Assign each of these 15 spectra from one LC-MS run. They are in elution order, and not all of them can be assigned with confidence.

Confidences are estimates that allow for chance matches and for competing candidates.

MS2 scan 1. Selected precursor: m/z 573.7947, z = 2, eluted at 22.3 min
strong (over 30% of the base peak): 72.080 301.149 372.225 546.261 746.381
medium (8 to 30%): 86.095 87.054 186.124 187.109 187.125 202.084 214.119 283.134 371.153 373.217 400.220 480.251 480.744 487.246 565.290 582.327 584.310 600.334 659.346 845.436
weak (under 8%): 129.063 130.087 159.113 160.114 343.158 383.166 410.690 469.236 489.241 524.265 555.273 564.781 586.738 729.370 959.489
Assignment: VSNVSLGANER picked at isotope +1 [highly likely]
Chemical formula: C46H80N16O18
Annotated peaks: 72.080 is imm. V; 86.095 is imm. L/I; 87.054 is imm. N; 159.113 is a2; 186.124 is internal NV-CO; 187.109 is b2; 202.084 is internal SN; 214.119 is internal NV; 301.149 is b3; 372.225 is a4; 400.220 is b4; 469.236 is b5-H2O; 480.251 is y9 2+; 487.246 is b5; 489.241 is y4; 546.261 is y5; 564.781 is p-NH3 2+; 582.327 is b6-H2O; 600.334 is b6; 659.346 is y6; 746.381 is y7; 845.436 is y8; 959.489 is y9

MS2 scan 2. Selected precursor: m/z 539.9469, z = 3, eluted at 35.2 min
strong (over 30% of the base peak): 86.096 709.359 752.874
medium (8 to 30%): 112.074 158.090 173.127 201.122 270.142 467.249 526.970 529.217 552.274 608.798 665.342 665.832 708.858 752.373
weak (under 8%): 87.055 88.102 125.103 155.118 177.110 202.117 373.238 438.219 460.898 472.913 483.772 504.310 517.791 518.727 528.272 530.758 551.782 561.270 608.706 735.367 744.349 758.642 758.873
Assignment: LSSINVEN[+0.9840]VESNRR [less likely]; else LSSINVENVESN[+0.9840]RR [less likely]; else LSSINVENVESNRR picked at isotope +1 [less likely]
Annotated peaks under the best match: 86.096 is imm. L/I; 87.055 is imm. N; 158.090 is y1-NH3; 173.127 is a2; 201.122 is b2; 270.142 is b3-H2O; 438.219 is y7 2+; 552.274 is y9 2+; 665.832 is y11 2+; 709.359 is y12 2+; 744.349 is y13-NH3 2+; 752.874 is y13 2+

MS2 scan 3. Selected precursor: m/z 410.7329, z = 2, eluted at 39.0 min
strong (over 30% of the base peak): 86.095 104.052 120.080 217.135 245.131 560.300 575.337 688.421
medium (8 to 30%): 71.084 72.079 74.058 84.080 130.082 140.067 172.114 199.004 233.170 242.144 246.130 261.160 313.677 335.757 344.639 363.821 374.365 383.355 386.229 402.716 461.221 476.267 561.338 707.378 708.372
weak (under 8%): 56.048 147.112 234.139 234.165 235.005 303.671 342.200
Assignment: unidentified

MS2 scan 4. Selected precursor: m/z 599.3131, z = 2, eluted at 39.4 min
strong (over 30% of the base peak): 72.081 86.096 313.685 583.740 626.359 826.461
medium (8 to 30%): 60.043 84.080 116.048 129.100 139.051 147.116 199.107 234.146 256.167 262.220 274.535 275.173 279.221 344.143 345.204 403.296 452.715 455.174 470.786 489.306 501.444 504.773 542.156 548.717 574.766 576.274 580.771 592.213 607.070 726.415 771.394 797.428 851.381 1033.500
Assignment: DDIT[+27.9949]VHAALSK [less likely]; else [+27.9949]-DDITVHAALSK [less likely]
These differ only in where the modification sits.
Annotated peaks under the best match: 72.081 is imm. V; 84.080 is imm. K-NH3; 86.096 is imm. L/I; 234.146 is y2; 256.167 is internal AAL; 313.685 is y6 2+; 344.143 is b3; 455.174 is b4-H2O; 489.306 is y5; 626.359 is y6; 851.381 is b8; 1033.500 is b10-H2O

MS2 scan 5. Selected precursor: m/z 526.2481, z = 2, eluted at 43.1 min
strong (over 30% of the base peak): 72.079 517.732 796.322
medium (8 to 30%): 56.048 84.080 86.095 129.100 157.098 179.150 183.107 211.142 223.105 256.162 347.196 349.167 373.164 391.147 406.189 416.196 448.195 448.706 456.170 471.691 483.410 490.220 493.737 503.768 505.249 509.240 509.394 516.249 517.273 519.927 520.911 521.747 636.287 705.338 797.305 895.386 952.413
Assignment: VGVGCMVGACR [almost certain]
Chemical formula: C41H74N14O12S3
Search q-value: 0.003
Annotated peaks: 72.079 is imm. V; 129.100 is a2; 157.098 is b2; 256.162 is b3; 349.167 is y3; 391.147 is internal VGCM; 406.189 is y4; 416.196 is b5; 448.195 is y9 2+; 505.249 is y5; 517.732 is p-NH3 2+; 636.287 is y6; 796.322 is y8; 895.386 is y9; 952.413 is y10

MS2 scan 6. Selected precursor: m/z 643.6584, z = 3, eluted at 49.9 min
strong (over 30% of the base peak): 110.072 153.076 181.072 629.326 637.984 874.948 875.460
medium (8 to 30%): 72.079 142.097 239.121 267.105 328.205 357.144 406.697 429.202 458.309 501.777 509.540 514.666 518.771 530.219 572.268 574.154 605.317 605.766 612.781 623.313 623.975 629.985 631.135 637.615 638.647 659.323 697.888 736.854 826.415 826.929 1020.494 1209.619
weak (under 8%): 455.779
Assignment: [+43.0058]-HPEELAHGANSGLDIAVR [less likely]
Annotated peaks: 72.079 is imm. V; 110.072 is imm. H; 153.076 is a1; 181.072 is b1; 429.202 is b7 2+; 458.309 is y4; 605.317 is y12 2+; 637.984 is p-NH3 3+; 826.415 is y16 2+; 874.948 is y17 2+; 1209.619 is y12

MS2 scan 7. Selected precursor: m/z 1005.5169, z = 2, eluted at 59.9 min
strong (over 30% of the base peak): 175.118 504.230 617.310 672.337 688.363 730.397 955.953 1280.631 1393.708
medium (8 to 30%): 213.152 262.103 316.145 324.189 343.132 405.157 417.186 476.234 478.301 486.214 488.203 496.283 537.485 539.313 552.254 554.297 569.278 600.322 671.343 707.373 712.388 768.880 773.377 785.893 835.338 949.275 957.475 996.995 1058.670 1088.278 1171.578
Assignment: STSEVILPNSENTVGGHLR [highly likely]
Chemical formula: C84H140N26O31
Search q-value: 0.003
Peptide ends: one end was not made by the enzyme
Annotated peaks: 175.118 is y1; 405.157 is b4; 476.234 is a5; 486.214 is b5-H2O; 504.230 is b5; 539.313 is y5; 617.310 is b6; 688.363 is y13-H2O 2+; 712.388 is b7-H2O; 730.397 is b7; 996.995 is p-NH3 2+; 1280.631 is y12; 1393.708 is y13

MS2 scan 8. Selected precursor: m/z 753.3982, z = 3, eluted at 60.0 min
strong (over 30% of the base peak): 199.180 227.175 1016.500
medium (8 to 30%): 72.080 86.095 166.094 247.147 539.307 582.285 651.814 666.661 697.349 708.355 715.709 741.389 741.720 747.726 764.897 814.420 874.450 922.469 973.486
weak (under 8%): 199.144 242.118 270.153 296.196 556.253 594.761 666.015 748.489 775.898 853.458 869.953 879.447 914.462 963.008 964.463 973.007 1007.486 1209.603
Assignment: unassigned

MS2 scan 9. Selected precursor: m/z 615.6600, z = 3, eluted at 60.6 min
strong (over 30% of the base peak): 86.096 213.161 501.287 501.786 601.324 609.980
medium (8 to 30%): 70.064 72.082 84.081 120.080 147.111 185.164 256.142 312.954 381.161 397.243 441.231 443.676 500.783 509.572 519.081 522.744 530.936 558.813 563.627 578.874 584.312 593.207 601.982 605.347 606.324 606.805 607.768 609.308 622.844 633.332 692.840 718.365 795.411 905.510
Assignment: not identified

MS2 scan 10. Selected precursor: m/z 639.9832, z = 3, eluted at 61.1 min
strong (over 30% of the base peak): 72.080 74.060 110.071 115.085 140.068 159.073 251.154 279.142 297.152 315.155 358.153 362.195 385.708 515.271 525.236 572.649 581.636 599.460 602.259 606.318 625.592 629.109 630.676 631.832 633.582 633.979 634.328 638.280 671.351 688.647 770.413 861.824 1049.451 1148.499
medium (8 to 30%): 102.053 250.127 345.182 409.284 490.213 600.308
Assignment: [+27.9949]-HIETFYTEVVATHGSAK [less likely]
Annotated peaks: 72.080 is imm. V; 74.060 is y1 2+; 102.053 is imm. E; 110.071 is imm. H; 251.154 is a2; 279.142 is b2; 345.182 is y4-NH3; 385.708 is y8 2+; 525.236 is b8 2+; 600.308 is y6; 631.832 is y12 2+; 633.979 is p-H2O 3+; 671.351 is y7; 770.413 is y8; 1049.451 is b8

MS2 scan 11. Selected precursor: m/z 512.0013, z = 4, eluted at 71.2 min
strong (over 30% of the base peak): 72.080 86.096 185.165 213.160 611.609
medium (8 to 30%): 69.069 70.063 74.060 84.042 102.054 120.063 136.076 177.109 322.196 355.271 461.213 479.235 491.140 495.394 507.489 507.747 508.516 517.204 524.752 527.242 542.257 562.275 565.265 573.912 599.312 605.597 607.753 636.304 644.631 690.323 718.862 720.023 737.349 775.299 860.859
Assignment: IVIGLYGDDVPQTAENFR and a potassium ion in place of a proton (+37.956 Da), position not fixed by the fragments [about even]
Annotated peaks: 70.063 is imm. P; 72.080 is imm. V; 74.060 is imm. T; 84.042 is imm. E-H2O; 86.096 is imm. L/I; 102.054 is imm. E; 136.076 is imm. Y; 185.165 is a2; 213.160 is b2; 507.489 is p-H2O 4+; 527.242 is internal PQTAE; 565.265 is y4; 607.753 is y10 2+; 636.304 is y5; 737.349 is y6; 775.299 is y13 2+

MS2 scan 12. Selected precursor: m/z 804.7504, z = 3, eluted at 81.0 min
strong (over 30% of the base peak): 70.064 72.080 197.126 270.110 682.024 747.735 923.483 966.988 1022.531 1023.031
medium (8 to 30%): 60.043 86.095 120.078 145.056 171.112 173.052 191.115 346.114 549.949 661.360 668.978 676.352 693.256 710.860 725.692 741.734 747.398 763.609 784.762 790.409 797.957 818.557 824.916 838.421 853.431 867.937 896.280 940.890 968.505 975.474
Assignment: FAFLSLGRPEYLQDNDIVASR picked at isotope +1 [about even]; else GFSANSARLPGVSRSGFSSVSVSR [less likely]
More than one sequence is compatible with the scan.
Annotated peaks under the best match: 70.064 is imm. P; 72.080 is imm. V; 86.095 is imm. L/I; 120.078 is imm. F; 191.115 is a2; 661.360 is b6-H2O; 838.421 is y14 2+; 867.937 is b15-NH3 2+; 923.483 is y16 2+; 966.988 is y17 2+

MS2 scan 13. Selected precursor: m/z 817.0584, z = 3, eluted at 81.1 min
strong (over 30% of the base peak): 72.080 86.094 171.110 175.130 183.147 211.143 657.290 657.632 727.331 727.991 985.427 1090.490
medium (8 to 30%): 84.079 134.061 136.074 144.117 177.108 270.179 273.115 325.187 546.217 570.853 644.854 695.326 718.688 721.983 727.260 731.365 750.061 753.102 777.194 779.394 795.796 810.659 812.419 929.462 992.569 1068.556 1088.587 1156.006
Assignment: no confident match

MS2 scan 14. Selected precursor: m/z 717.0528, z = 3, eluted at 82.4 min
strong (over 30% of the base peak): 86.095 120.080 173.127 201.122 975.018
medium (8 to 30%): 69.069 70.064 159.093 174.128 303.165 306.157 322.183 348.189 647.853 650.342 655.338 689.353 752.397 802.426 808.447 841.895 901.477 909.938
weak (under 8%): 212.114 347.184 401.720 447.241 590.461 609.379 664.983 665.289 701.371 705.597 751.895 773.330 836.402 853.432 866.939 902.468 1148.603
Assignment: SIFWIAHPGGPAILDQVEAK [highly likely]
Chemical formula: C101H153N25O27
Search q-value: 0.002
Peptide ends: one end was not made by the enzyme
Annotated peaks: 70.064 is imm. P; 86.095 is imm. L/I; 120.080 is imm. F; 159.093 is imm. W; 173.127 is a2; 201.122 is b2; 306.157 is internal AHP; 322.183 is internal IAH; 348.189 is b3; 401.720 is y7 2+; 647.853 is y13 2+; 650.342 is y18 3+; 689.353 is y6; 751.895 is y15 2+; 802.426 is y7; 808.447 is y16 2+; 901.477 is y17 2+; 975.018 is y18 2+

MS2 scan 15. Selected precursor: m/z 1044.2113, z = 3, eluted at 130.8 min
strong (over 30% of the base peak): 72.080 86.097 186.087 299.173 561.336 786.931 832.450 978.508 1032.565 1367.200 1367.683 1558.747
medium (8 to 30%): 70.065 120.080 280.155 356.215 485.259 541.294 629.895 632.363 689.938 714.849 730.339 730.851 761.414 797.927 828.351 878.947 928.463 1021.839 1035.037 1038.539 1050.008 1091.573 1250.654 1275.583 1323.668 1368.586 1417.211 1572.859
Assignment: GQIVSFGEMLIDFVPTVSGVSLAEAPGFLK with a sodium ion in place of a proton (+21.982 Da) (unlocalised) [about even]
Annotated peaks: 70.065 is imm. P; 72.080 is imm. V; 86.097 is imm. L/I; 120.080 is imm. F; 186.087 is b2; 299.173 is b3; 541.294 is internal PTVSGV; 561.336 is y5; 632.363 is y6; 761.414 is y7; 786.931 is y16 2+; 832.450 is y8; 978.508 is y19 2+; 1032.565 is y10; 1035.037 is y20 2+; 1038.539 is p-NH3 3+; 1091.573 is y21 2+; 1323.668 is y25 2+; 1367.200 is y26 2+; 1558.747 is b14; 1572.859 is y16

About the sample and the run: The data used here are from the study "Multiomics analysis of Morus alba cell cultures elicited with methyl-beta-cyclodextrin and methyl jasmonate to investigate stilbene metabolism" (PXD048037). Derived from Morus alba. Sample conditions: material: suspension culture cells; extract: total protein, phenol extraction, tryptic digest. Enzyme used for proteolysis: trypsin. Instrument: 6550 iFunnel Q-TOF LC/MS (fragmentation by CID).